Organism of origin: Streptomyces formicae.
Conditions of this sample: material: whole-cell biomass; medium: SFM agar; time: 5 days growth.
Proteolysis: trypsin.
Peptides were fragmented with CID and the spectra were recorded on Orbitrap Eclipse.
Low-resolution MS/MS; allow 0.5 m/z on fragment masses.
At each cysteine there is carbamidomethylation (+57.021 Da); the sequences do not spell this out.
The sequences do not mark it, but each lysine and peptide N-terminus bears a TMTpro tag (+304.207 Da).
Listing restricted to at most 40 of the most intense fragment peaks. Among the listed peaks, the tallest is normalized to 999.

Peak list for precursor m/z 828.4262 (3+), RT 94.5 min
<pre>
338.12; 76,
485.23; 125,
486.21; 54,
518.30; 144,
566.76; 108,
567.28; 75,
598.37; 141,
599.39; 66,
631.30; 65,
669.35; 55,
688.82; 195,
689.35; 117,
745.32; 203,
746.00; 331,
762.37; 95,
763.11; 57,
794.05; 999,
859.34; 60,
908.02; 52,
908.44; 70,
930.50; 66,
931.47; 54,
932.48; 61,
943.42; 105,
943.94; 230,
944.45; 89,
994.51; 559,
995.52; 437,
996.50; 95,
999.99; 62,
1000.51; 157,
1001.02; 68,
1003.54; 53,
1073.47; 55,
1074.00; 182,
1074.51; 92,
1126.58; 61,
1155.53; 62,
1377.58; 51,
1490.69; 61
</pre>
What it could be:
1. AAAPTSEAEEDLPDLALFYR [fairly confident]
Elemental formula: C105[13C]7H172N24[15N]2O37 | Monoisotopic mass: 2482.2552 Da | Organism: Streptomyces formicae
Interpreted peaks: 794.05 b13++ | 994.51 y8 | 995.52 y8 iso1 | 943.94 b16++ | 745.32 b12++ | 688.82 b11++ | 1074.00 b18++ | 1000.51 b17++ | 518.30 b3 | 598.37 y4 | 485.23 y3 | 566.76 b9++ | 338.12 y2 | 908.44 b15++ | 599.39 y4 iso1 | 631.30 b10++ | 1155.53 b19++ | 932.48 b7 | 669.35 y5 | 486.21 y3 iso1 | 1003.54 b8